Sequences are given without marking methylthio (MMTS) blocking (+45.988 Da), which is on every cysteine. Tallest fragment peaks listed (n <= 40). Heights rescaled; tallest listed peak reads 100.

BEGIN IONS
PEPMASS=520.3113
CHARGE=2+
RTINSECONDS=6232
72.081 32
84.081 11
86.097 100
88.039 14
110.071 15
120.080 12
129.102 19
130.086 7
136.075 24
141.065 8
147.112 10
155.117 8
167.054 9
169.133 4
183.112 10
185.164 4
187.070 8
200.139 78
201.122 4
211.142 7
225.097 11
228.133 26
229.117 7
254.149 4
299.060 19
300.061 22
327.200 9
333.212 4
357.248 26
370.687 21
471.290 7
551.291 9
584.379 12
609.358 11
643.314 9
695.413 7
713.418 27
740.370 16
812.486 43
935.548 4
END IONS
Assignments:
| m/z | ion |
|---|---|
| 72.081 | immonium V |
| 84.081 | immonium K-NH3 |
| 86.097 | immonium L/I |
| 129.102 | y1-H2O |
| 130.086 | y1-NH3 |
| 147.112 | y1 |
| 200.139 | a2 |
| 201.122 | int VE-CO |
| 211.142 | int PL |
| 228.133 | b2 |
| 229.117 | int VE |
| 327.200 | b3 |
| 357.248 | y3 |
| 471.290 | y4 |
| 584.379 | y5 |
| 695.413 | y6-H2O |
| 713.418 | y6 |
| 812.486 | y7 |
Match: NLVEINPLK
Chance of being right: 99%
Other contenders: none found
Calculated monoisotopic mass: 1038.6073 Da | Precursor mass error: +0.7 ppm | Bond coverage: 6 of 8 | Organism: Saccharomyces cerevisiae | Precursor neutral mass: 1038.608 Da

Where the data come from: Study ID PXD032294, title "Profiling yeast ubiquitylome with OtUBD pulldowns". The sample derives from Saccharomyces cerevisiae. The sample: material: whole cell lysate, affinity pulldown eluate; medium: YPD; time: mid-exponential phase. Digestion enzyme: trypsin. The spectra were recorded on Q Exactive.